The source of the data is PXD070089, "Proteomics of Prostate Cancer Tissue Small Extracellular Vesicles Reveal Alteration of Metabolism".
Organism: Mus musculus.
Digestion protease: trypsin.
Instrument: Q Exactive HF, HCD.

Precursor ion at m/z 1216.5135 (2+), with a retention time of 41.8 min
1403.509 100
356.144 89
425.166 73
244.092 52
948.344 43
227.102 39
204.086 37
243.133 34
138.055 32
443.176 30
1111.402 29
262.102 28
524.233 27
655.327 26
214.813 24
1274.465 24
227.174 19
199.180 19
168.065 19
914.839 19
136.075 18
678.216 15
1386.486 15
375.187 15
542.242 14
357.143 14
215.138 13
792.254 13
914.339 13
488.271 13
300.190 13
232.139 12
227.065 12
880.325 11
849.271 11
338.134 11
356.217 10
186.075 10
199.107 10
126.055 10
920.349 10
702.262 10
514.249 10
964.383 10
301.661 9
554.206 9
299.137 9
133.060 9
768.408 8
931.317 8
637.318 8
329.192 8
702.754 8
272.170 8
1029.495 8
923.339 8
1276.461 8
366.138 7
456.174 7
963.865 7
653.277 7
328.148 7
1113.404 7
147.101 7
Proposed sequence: C[Carbamidomethyl]GC[Carbamidomethyl]HYNGVYYEPEESVLIEN
ID confidence: very high
Close rivals: none
Modifications: carbamidomethylation on C1 and carbamidomethylation on C3
Monoisotopic mass: 2431.0097 Da
Error: +1.1 ppm
Bond coverage: 12 of 19
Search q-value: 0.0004
Protein: Mucin-2 (Fcgbpl1, E9PVG8)
Precursor neutral mass: 2431.012 Da
Termini: one end was not made by the enzyme
Order not shown by the fragments: C1-Y5, P12-S15
Interpreted peaks:
ion	m/z
y1	133.06
y2	262.10
y3	375.19
y4	488.27
y9	1029.50
b5	678.22
b6	792.25
b7	849.27
b8	948.34
b9	1111.40
b10	1274.47
b11	1403.51
b11++	702.26
b15++	923.34
y2-H2O	244.09
b8-NH3	931.32
b11-NH3	1386.49
b15-H2O++	914.34
b15-NH3++	914.84
b16-H2O++	963.87
a8	920.35
internal SVL	300.19
internal EPE-H2O	338.13
internal EPE	356.14
internal LIE	356.22
internal PEES	443.18
internal YYE	456.17
internal PEESV	542.24
internal PEESVL	655.33
imm. Y	136.08